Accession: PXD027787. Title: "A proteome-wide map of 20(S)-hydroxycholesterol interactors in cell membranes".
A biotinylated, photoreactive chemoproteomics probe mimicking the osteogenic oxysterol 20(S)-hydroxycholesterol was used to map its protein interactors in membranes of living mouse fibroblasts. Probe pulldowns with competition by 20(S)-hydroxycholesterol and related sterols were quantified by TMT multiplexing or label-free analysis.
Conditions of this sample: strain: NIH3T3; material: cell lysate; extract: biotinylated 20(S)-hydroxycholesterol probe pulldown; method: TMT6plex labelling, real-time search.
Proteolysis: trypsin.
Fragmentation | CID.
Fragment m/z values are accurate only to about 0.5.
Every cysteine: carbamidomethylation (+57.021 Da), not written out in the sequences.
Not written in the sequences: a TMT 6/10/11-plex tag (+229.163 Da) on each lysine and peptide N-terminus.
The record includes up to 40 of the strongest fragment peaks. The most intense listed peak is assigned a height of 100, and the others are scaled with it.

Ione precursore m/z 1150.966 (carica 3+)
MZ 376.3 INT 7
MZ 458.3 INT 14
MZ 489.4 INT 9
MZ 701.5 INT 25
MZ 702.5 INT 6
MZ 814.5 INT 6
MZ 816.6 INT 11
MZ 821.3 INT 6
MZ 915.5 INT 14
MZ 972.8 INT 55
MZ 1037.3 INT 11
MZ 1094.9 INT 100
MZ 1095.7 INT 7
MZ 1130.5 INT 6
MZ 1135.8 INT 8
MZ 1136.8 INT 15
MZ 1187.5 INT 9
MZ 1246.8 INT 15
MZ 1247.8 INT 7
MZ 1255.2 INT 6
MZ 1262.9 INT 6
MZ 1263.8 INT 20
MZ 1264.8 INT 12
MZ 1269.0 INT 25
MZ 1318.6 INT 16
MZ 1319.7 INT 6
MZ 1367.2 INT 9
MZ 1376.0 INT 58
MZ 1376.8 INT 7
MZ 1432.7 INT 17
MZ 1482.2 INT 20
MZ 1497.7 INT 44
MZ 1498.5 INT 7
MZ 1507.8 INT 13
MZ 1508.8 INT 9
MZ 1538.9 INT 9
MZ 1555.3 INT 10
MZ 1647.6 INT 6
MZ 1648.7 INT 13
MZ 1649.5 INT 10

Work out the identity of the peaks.
376.3,y1
489.4,y2
701.5,y4
816.6,y5
1135.8,y8
1263.8,y9
1507.8,y11
1262.9,y20 2+
1497.7,y25 2+
1555.3,y26 2+
458.3,b2
814.5,b6
821.3,b13 2+
972.8,b16 2+
1037.3,b17 2+
1094.9,b18 2+
1187.5,b20 2+
1269.0,b21 2+
1318.6,b22 2+
1376.0,b23 2+
1432.7,b24 2+
1482.2,b25 2+
1246.8,y9-NH3
702.5,y4 iso1
1247.8,y9-NH3 iso1
1264.8,y9 iso1
1508.8,y11 iso1

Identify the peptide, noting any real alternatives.
IDGSLVIRPYTPVTSDEDQGYVDLVIK (99%)

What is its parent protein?
NADH-cytochrome b5 reductase 1 (Cyb5r1, Q9DB73), residues 89 to 115.